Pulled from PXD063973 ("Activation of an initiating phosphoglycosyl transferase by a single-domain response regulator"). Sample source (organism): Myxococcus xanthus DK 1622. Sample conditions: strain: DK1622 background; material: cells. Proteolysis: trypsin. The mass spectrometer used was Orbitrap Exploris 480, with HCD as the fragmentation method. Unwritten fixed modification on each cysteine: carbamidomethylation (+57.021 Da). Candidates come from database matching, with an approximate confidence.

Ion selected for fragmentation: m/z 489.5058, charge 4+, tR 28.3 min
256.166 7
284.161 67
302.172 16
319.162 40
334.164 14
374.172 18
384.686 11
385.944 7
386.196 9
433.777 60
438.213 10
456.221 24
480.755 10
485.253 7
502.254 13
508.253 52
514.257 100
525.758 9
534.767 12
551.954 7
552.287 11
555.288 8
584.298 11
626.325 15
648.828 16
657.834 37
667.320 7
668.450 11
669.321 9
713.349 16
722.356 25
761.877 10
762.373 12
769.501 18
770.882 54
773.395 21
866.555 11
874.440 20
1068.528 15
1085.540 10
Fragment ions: y14+++ = 514.257, b3-H2O = 284.161, y14++ = 770.882, y3 = 319.162, y12++ = 657.834, y13++ = 722.356, y4 = 456.221, y7 = 773.395, y8 = 874.440, int(PEF) = 374.172, b3 = 302.172, y12-H2O++ = 648.828, y13-H2O++ = 713.349, y6 = 626.325, y10 = 1068.528, y10++ = 534.767, y14-NH3++ = 762.373, y15+++ isotope = 552.287, y11++ = 584.298, y4-H2O = 438.213, y14-H2O++ = 761.877, y10-H2O++ = 525.758, y5 = 555.288, parent-NH3++++ = 485.253, int(PEFVGH) = 667.320, y15+++ = 551.954
Top hit: STILPEFVGHTFAVHN(+0.98)GK
Confidence: 95%
Molecular formula: C90H135N23O26
Error: -0.4 ppm
Intensity explained: 71%
Cleavages seen: 12 of 17
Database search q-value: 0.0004
Species: Myxococcus xanthus
Measured neutral mass: 1953.994 Da